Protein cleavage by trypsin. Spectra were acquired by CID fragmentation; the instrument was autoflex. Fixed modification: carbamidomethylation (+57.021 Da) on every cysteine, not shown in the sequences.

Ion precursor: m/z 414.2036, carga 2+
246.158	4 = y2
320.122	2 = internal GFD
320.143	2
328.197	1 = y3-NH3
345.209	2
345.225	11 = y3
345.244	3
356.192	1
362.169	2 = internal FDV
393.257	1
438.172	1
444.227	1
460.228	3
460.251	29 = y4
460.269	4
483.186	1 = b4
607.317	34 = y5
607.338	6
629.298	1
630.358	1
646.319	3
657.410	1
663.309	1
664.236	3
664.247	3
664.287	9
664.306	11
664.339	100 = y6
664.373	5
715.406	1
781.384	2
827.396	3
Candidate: YGFDVAR
Reliability: high, 99%
PTMs: none; Elemental formula: C38H54N10O11; Precursor error: -5.7 ppm; Matched intensity: 73%; Bond coverage: 5 of 6; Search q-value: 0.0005; Measured neutral mass: 826.393 Da